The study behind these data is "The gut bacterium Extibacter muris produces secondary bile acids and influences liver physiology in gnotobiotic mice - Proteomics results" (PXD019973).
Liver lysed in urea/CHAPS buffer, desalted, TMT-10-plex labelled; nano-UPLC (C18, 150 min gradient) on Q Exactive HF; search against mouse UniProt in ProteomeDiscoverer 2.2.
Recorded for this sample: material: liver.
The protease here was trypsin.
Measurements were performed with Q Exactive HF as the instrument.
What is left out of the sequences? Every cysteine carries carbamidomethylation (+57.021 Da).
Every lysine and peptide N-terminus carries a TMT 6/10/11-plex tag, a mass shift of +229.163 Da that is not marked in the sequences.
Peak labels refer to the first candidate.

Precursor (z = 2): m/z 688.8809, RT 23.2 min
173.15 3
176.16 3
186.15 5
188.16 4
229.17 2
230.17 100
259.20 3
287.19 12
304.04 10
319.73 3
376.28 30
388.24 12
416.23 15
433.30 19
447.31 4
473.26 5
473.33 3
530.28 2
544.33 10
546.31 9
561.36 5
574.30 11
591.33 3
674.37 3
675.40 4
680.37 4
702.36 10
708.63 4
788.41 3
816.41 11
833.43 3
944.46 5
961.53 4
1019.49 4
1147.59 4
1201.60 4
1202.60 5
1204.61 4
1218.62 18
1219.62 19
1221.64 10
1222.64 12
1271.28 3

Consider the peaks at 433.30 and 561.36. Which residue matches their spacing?
The interval measures 128.06 and matches glutamine (Q), residue mass 128.06.

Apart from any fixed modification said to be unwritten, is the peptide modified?
No modification to report.

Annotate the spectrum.
cleaved tag (230.17), y1+ (376.28), y2+ (433.30), b2+ (416.23), b1+ (287.19), a2+ (388.24), b4+ (574.30), b6+ (816.41), y3-NH3+ (544.33), b5+ (702.36), a4+ (546.31), b7+ (944.46), b3+ (473.26), y3+ (561.36), prec-NH3++ (680.37), y4+ (675.40), y7+ (961.53), a1+ (259.20), a6+ (788.41), a5+ (674.37)

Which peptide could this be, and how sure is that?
{"GEGTQNQGK": "99%"}

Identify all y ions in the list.
y1, y2, y3, y4 and y7.